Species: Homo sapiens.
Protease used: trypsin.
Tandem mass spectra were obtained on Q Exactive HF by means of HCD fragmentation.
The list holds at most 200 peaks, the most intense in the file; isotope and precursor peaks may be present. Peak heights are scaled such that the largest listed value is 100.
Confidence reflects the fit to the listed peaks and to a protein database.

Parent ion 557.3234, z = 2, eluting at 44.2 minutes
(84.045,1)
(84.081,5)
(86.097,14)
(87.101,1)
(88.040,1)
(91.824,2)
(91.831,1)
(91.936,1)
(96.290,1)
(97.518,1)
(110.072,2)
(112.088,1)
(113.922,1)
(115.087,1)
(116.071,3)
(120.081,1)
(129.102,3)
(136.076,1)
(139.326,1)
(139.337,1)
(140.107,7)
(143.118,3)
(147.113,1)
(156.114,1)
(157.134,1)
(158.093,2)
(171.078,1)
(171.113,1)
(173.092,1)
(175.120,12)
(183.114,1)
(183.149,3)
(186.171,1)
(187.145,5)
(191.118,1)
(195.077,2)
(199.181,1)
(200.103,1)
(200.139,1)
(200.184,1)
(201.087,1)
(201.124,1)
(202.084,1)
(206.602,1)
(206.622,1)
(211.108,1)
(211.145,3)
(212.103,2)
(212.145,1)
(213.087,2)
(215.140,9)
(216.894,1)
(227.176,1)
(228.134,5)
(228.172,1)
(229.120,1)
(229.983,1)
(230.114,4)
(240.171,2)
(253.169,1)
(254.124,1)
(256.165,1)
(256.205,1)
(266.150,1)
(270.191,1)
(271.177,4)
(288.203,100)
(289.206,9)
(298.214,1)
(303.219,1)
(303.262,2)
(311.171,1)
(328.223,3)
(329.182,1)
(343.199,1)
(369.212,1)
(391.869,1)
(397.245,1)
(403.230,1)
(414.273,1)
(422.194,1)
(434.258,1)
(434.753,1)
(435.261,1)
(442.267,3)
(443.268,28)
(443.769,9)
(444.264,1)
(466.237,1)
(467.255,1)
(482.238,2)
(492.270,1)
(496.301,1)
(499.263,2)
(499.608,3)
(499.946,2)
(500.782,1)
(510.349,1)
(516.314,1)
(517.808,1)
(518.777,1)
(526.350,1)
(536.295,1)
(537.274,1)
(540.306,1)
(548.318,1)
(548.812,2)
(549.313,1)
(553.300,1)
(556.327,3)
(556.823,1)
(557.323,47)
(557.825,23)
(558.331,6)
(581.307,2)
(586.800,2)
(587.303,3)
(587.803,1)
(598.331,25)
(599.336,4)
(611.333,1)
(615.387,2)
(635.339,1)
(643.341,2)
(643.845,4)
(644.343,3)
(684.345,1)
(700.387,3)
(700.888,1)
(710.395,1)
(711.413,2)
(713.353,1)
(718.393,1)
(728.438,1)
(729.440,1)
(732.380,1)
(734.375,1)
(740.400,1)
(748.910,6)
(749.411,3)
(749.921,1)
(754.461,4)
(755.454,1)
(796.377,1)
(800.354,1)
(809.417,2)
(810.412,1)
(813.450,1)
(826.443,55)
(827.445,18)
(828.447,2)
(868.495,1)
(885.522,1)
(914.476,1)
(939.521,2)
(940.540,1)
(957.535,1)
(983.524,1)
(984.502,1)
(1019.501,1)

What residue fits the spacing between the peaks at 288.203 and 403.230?
Gap 115.027: aspartate (D), residue mass 115.027.

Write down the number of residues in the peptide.
The peptide is 9 residues long.

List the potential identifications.
LDNRVIDLR [very strong, 99%]

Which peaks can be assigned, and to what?
y2 at 288.203 | b7 at 826.443 | precursor++ at 557.323 | y7++ at 443.268 | b5 at 598.331 | precursor++ isotope at 557.825 | b7 isotope at 827.445 | L/I immonium at 86.097 | y1 at 175.120 | y7++ isotope at 443.769 | y2 isotope at 289.206 | precursor++ 2nd isotope at 558.331 | b5 isotope at 599.336 | y6-NH3 at 754.461 | y2-NH3 at 271.177 | y1-NH3 at 158.093 | y5 at 615.387 | b4-NH3 at 482.238 | b5-NH3 at 581.307 | precursor-NH3++ at 548.812 | b6 at 711.413 | b7 2nd isotope at 828.447 | b4 at 499.263 | b7-NH3 at 809.417 | b8 at 939.521 | b2 at 229.120 | y8-NH3 at 983.524 | a2 at 201.124 | y7-NH3++ at 434.753 | y3 at 403.230 | R-NH3 immonium at 112.088 | y7-NH3 at 868.495 | L/I immonium isotope at 87.101 | y7 at 885.522 | y7-H2O++ at 434.258 | precursor-NH3++ isotope at 549.313 | y8++ at 500.782 | b2-H2O at 211.108 | y2-H2O at 270.191 | y4 at 516.314 | D immonium at 88.040 | y8-NH3++ at 492.270 | precursor-H2O++ at 548.318